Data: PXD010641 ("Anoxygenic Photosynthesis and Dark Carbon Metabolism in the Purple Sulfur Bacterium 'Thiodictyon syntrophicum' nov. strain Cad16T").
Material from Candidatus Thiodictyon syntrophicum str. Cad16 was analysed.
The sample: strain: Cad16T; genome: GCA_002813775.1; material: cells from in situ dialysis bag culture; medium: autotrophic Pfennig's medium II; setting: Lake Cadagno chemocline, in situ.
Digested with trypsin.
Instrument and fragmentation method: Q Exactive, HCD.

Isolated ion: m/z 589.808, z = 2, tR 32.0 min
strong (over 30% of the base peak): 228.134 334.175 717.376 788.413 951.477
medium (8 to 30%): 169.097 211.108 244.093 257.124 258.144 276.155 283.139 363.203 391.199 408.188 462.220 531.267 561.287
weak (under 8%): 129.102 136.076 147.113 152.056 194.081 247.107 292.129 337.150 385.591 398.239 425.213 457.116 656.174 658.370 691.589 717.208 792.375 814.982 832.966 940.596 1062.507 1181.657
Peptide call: VQYAGVVADEK 99%
PTMs: none; Molecular formula: C52H83N13O18; Matched intensity: 70%; Bond coverage: 7 of 10; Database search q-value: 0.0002; Protein match: OmpA-like domain-containing protein (THSYN_24610, A0A2K8UEA5); Position in protein: 316-326; Protein's organism: Candidatus Thiodictyon; Order taken from the database: V1-Q2, G5-V6, A8-D9
Identified fragments: y9 = 951.48, b2 = 228.13, y8 = 788.41, y7 = 717.38, b2-NH3 = 211.11, y2 = 276.16, y5 = 561.29, y4 = 462.22, b3 = 391.20, y10-H2O^2+ = 531.27, y2-H2O = 258.14, a3 = 363.20, imm. Y = 136.08, y10-NH3 = 1062.51, y1-H2O = 129.10, y1 = 147.11, internal QY = 292.13